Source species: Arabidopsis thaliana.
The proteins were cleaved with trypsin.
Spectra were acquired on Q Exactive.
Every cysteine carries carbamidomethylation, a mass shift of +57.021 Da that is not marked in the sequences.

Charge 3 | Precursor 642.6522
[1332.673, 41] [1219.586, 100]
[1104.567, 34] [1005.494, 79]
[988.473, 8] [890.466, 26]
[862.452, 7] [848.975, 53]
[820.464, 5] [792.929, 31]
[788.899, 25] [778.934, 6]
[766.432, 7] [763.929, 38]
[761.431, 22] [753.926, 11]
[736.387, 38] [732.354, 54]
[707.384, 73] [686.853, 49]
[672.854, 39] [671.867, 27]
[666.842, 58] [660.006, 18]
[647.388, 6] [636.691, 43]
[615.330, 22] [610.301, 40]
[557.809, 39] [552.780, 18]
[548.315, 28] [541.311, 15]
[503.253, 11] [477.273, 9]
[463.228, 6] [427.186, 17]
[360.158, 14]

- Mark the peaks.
  477.27 y(4)+; 548.32 y(5)+ +A; 647.39 y(6)+ +V; 761.43 y(7)+ +N; 890.47 y(8)+ +E; 1005.49 y(9)+ +D; 503.25 y(9)++; 1104.57 y(10)+ +V; 552.78 y(10)++; 1219.59 y(11)+ +D; 610.30 y(11)++; 1332.67 y(12)+ +I; 666.84 y(12)++; 732.35 y(13)++ +M; 788.90 y(14)++ +L; 862.45 y(15)++ +F; 988.47 y(9)-NH3+; 360.16 internal-MID

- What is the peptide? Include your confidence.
  AMFLMIDVDENVAKSSR
Estimated confidence: 99%

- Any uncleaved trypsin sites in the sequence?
  1 in total, after K14.